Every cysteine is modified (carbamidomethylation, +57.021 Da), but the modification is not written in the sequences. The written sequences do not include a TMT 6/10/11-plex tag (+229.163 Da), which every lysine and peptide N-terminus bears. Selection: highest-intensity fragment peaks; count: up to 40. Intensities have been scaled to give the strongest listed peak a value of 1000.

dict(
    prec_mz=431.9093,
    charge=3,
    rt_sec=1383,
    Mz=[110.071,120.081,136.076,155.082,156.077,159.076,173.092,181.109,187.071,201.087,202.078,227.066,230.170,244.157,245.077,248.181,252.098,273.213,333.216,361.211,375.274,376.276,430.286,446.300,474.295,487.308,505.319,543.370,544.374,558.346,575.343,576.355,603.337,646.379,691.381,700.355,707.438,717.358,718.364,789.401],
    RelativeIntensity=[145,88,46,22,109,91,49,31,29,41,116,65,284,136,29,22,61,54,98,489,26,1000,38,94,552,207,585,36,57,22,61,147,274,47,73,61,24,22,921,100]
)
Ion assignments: y1 +K = 376.28 | y2 +E = 505.32 | y3 +A = 576.36 | y4 +D = 691.38 | b1 +M = 361.21 | b2 +I = 474.30 | b3 +E = 603.34 | b4 +D = 718.36 | b5 +A = 789.40 | y2-H2O = 487.31 | y2-H2O^2 = 244.16 | y3-H2O = 558.35 | b4-H2O = 700.36 | a1 = 333.22 | a2 = 446.30 | a3 = 575.34 | DA-CO internal = 159.08 | AE-CO internal = 173.09 | DA internal = 187.07 | AE internal = 201.09 | ED-H2O internal = 227.07 | ED internal = 245.08 | tag ion = 230.17
Proposed sequence: MIEDAEK - very strong
Modifications: only the fixed ones | Calculated monoisotopic mass: 1292.7052 Da | Precursor error: +0.7 ppm | Share of listed intensity explained: 85% | Cleavages seen: 6 of 6 | Observed mass: 1292.706 Da

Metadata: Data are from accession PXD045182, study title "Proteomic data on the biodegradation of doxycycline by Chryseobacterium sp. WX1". Organism of origin: Chryseobacterium sp. P567. Sample conditions: strain: WX1; material: cells; time: 24 h; medium: doxycycline degradation medium. Enzyme: trypsin. Instrument and fragmentation method: Orbitrap Exploris 480, HCD.